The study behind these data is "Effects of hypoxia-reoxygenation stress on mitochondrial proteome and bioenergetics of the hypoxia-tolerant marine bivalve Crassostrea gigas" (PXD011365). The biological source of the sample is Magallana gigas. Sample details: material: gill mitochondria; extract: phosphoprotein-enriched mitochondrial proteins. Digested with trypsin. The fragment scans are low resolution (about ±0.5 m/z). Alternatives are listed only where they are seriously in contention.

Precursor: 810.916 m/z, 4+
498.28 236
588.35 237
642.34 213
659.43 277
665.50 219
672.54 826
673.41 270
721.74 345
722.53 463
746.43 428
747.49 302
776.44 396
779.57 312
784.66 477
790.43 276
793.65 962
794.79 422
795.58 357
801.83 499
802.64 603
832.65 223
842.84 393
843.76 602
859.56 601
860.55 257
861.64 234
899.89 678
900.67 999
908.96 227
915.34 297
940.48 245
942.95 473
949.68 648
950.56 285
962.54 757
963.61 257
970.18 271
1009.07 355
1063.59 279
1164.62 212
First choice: ANQAIQMAC[+57.0215]QNLVNPASSQQQVLSAATVVAK
Certainty: highly likely
Formula: C135H230N42O46S2
Calculated mass: 3239.6391 Da
Share of listed intensity explained: 26%
Cleavages seen: 8 of 30
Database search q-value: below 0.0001
Precursor neutral mass: 3239.635 Da
Peak assignments: 498.28 b5, 588.35 y6, 642.34 y7-NH3, 659.43 y7, 746.43 y8, 842.84 y17²⁺, 859.56 y9, 860.55 y9+i, 899.89 y18²⁺, 940.48 y19-H2O²⁺ or y10-H2O, 949.68 y19²⁺